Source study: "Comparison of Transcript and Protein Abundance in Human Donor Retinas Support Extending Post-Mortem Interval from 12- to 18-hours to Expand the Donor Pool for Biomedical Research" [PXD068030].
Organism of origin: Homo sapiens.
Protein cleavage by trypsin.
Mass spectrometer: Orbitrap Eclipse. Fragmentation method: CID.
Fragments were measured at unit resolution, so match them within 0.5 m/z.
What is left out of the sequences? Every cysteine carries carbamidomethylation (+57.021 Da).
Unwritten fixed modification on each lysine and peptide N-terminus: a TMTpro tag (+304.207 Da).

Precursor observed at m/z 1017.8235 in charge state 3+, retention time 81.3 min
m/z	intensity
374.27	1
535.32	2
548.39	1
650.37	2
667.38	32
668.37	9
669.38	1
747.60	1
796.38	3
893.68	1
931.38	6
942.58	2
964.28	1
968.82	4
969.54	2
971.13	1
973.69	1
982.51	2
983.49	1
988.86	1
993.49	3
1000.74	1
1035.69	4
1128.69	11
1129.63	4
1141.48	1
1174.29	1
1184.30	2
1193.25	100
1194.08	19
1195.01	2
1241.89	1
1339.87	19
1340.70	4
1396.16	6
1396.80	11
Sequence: KPEDWDEEMDGEWEPPVIQN 0.90
Elemental formula: C123[13C]14H201N27[15N]4O45S | Bond coverage: 6 of 19 | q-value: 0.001 | Protein: Calreticulin (CALR, P27797) | Location: 249-268 | Taxon: Homo sapiens | Precursor neutral mass: 3050.449 Da | Termini: one end was not made by the enzyme | Order not fixed by the main ion series: K1-D10, G11-E12, P15-V17, Q19-N20
Matched peaks: 667.38 is y6, 796.38 is y7, 942.58 is b10(2+), 1035.69 is b12(2+), 1128.69 is b13(2+), 1193.25 is b14(2+), 1339.87 is b17(2+), 1396.16 is b18(2+), 650.37 is y6-NH3, 668.37 is y6 isotope